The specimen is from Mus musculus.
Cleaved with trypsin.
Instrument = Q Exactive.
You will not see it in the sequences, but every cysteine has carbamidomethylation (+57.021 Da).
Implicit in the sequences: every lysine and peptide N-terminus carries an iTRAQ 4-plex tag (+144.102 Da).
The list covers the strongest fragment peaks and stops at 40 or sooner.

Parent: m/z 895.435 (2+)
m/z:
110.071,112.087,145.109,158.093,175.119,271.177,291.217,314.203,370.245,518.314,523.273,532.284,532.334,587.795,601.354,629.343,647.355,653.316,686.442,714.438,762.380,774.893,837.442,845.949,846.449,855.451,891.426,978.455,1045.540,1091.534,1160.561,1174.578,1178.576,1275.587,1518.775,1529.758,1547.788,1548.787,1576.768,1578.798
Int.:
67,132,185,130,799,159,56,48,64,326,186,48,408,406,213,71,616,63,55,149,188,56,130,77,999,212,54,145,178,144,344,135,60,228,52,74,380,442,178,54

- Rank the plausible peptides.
  KDS(ph)ISEDEMVLR (prob. 99%)

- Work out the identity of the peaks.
  prec-98^2+ at 846.449, y1 at 175.119, y5 at 647.355, b2 at 532.334, b8-98^2+ at 587.795, y10-98 at 1160.561, y4 at 518.314, y11-98 at 1275.587, b3-98 at 601.354, y6 at 762.380, b7-98^2+ at 523.273, intact tag at 145.109, b7-98 at 1045.540, y2-17 at 271.177, b4-98 at 714.438, y8 at 978.455, y9 at 1091.534, b8-98 at 1174.578, imm(R-17) at 112.087, y1-17 at 158.093, y5-18 at 629.343, y3-17 at 370.245, b9-98^2+ at 653.316, y7 at 891.426

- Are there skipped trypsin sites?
  Missed sites: 1, after K1.